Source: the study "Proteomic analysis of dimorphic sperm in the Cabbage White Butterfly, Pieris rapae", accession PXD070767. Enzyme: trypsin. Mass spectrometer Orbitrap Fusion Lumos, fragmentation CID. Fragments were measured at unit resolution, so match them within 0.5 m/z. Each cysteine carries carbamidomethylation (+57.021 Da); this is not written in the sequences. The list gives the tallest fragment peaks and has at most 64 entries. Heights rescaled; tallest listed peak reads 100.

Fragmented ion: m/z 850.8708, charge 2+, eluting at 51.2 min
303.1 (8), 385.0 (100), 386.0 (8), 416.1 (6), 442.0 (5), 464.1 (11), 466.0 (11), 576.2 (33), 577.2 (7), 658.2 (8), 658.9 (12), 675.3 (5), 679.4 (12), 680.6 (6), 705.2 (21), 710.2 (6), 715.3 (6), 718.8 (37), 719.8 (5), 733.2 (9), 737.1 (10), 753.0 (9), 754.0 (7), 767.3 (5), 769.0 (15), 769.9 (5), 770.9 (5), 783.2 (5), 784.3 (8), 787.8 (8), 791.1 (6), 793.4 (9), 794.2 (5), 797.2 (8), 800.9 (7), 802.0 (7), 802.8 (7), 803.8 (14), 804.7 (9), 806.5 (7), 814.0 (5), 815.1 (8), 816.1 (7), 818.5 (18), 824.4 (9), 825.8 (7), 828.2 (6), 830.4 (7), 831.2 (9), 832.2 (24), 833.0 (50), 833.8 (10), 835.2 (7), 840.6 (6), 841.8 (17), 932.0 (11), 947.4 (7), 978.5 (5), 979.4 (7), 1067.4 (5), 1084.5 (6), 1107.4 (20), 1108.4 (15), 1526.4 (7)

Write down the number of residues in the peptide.
13 residues long.

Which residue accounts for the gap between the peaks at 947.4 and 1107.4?
A difference of 160.0 is observed; it matches cysteine (C) with carbamidomethylation, residue mass 160.0.

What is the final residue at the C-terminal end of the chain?
Arginine, i.e. R.

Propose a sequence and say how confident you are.
TYSNQCELECIQR
Chance of being right: 0.95

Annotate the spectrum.
303.1	y(2)
416.1	y(3)
576.2	y(4)
705.2	y(5)
818.5	y(6)
947.4	y(7)
1107.4	y(8)
675.3	y(10)++
718.8	y(11)++
466.0	b(4)
1526.4	b(12)
737.1	b(6)-NH3
978.5	b(8)-H2O
979.4	b(8)-NH3
841.8	parent-H2O++
1108.4	y(8) M+1

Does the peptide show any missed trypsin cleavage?
Zero missed sites.

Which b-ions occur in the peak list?
b4 and b12.

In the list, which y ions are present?
y2, y3, y4, y5, y6, y7, y8, y10 and y11.